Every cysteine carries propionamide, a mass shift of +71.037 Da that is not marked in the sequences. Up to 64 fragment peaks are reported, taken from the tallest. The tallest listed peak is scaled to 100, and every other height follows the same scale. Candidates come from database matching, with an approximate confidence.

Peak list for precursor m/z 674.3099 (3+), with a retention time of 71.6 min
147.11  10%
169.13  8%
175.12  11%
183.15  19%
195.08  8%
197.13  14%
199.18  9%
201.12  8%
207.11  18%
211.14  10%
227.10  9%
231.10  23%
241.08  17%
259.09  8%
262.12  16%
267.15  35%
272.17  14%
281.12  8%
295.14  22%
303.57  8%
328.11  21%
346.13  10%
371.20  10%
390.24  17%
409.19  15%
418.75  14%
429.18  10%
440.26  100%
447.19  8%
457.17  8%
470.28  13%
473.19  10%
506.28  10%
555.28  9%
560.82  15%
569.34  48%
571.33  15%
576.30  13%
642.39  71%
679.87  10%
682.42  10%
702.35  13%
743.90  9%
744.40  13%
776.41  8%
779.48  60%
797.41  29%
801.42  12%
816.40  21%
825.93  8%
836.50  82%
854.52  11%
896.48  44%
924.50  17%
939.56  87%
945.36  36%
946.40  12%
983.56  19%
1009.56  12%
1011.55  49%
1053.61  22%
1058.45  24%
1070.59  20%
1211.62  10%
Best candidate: SGEHGQSFDLFNFDPAPR
ID confidence: 0.90
Chemical formula: C90H125N25O29 | Calculated monoisotopic mass: 2019.9075 Da | Mass error: +0.2 ppm | Intensity explained: 18% | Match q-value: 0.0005 | Source protein: Protein prune homolog 2 (PRUNE2, A0AAA9TXJ2) | Protein positions: 211-228 | Protein's organism: Bos taurus | Precursor neutral mass: 2019.908 Da | Order not fixed by the main ion series: S1-D9, P15-A16
Annotated peaks:
* 175.12 = y1
* 272.17 = y2
* 440.26 = y4
* 555.28 = y5
* 702.35 = y6
* 816.40 = y7
* 945.36 = b9
* 473.19 = b9²⁺
* 1058.45 = b10

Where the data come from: This sample is of Bos taurus origin. Peptides were produced with trypsin as the protease. Mass spectrometer: Q Exactive HF.